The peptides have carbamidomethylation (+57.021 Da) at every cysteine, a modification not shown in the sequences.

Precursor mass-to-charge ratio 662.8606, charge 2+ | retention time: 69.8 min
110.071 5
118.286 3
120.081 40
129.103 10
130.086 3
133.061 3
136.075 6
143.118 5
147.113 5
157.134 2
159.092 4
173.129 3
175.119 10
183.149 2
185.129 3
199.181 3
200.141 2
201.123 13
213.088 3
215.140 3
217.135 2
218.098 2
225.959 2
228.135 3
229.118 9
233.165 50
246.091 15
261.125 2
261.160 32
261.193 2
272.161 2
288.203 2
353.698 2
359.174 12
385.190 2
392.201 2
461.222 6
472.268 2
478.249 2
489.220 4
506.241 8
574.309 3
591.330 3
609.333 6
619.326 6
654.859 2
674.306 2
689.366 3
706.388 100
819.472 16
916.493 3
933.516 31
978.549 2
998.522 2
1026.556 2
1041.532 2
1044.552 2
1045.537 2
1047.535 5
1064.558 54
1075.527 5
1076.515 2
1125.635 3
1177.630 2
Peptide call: FIMNLPSFTVR (99%)
Mods: none | Mass error: +4.3 ppm | Cleavages seen: 7 of 10 | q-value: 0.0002 | Order taken from the database: S7-V10
Fragment ions: 175.119 y1+ | 609.333 y5+ | 706.388 y6+ | 353.698 y6++ | 819.472 y7+ | 933.516 y8+ | 1064.558 y9+ | 1177.630 y10+ | 261.160 b2+ | 392.201 b3+ | 506.241 b4+ | 619.326 b5+ | 591.330 y5-H2O+ | 689.366 y6-NH3+ | 916.493 y8-NH3+ | 1047.535 y9-NH3+ | 489.220 b4-NH3+ | 233.165 a2+ | 478.249 a4+ | 173.129 internal TV-CO | 200.141 internal NL-CO | 201.123 internal TV | 218.098 internal MN-CO | 228.135 internal NL | 246.091 internal MN | 359.174 internal IMN | 120.081 immonium F

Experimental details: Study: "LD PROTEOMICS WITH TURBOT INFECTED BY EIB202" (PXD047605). The sample comes from Scophthalmus maximus. Sample conditions: material: liver lipid droplets; time: 48 hours post-injection; treatment: PBS injection (control). Proteins were proteolysed with trypsin. Instrument = Q Exactive HF; fragmentation = HCD.